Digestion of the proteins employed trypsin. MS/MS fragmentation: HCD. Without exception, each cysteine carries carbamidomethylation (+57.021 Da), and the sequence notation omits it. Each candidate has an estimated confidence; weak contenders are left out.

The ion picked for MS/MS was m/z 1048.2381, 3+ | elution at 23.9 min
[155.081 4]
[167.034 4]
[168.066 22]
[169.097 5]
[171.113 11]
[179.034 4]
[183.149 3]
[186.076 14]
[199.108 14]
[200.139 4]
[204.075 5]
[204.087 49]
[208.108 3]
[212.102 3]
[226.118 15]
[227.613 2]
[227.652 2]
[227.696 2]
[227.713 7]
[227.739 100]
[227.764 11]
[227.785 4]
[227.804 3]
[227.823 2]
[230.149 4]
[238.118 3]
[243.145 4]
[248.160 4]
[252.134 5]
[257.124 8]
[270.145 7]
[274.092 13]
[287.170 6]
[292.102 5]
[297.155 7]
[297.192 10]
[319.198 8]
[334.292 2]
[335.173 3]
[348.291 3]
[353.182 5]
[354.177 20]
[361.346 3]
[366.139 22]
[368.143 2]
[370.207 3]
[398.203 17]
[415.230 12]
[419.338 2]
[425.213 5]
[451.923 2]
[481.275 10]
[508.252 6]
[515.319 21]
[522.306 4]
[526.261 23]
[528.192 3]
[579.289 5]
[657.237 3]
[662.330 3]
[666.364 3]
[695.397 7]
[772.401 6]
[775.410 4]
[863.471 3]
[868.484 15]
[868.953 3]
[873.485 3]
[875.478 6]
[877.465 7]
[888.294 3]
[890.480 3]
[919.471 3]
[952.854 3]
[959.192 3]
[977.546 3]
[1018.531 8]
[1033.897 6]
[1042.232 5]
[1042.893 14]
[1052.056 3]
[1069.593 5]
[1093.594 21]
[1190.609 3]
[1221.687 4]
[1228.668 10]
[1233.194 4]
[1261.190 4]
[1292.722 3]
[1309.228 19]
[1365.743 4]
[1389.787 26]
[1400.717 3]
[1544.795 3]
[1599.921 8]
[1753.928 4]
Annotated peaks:
mz,ion
248.160,y2
319.198,y3
515.319,y5
868.484,y8
1093.594,y10
1221.687,y11
1292.722,y12
1389.787,y13
695.397,y13 2+
1599.921,y15
1309.228,y25 2+
199.108,b2
270.145,b3
398.203,b4
526.261,b5
1190.609,b12
772.401,b15 2+
1753.928,b17
877.465,b17 2+
230.149,y2-H2O
252.134,b3-H2O
508.252,b5-H2O
662.330,b7-H2O
868.953,b17-NH3 2+
171.113,a2
370.207,a4
1042.232,parent-H2O 3+
297.155,internal PAQ
297.192,internal PAK
353.182,internal PGPT
354.177,internal QQP
425.213,internal PAQQ
481.275,internal PGPTK
522.306,internal PAKPQ
579.289,internal PQPQQ
Candidates:
* TPAQQPGPTKPSPQQPIPAKPQPQQPVATK [fairly confident]
Calculated monoisotopic mass: 3141.6935 Da
Precursor mass error: -0.3 ppm